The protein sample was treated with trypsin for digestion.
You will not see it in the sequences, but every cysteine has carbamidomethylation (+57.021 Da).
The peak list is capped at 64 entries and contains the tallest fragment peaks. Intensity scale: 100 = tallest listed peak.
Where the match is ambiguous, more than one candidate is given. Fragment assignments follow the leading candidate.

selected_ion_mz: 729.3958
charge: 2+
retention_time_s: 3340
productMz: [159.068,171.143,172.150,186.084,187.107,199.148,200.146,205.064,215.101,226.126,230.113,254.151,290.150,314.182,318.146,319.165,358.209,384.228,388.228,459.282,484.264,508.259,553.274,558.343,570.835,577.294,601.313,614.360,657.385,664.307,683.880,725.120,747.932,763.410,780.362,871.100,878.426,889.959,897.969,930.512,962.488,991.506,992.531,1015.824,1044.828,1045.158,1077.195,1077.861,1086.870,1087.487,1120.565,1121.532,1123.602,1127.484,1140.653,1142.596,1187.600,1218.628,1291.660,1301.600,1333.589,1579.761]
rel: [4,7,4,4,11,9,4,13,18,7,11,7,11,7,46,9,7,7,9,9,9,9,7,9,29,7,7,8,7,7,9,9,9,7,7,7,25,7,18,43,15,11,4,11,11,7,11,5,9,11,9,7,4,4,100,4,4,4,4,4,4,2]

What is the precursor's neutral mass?
Neutral mass: 1456.777 Da; formula: (m/z − 1.00728) × 2.

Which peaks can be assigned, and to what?
y(3) +VNR (388.228), y(4) +A (459.282), y(5) +V (558.343), y(6) +V (657.385), y(8) +CL (930.512), y(10) +PI (1140.653), y(10)²⁺ (570.835), b(2) +M[+15.9949]G (205.064), b(3) +L (318.146), y(10)-NH3 (1123.602), b(3)-CH4SO (254.151), a(3) (290.150), internal VV (199.148), internal VAVN (384.228), internal LPIC (484.264)

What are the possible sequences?
M[+15.9949]GLPICLVVAVNR
Confidence: very high, 99%

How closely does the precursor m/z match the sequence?
theoretical_mz=729.4020; error=-8.5 ppm.

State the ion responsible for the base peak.
That's y(10) at m/z 1140.653, in other words the last 10 residues (PICLVVAVNR), charge 1+.

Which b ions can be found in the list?
b2 and b3.

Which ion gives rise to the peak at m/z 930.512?
The peak at m/z 930.512 is y(8): the last 8 residues (CLVVAVNR), charge 1+.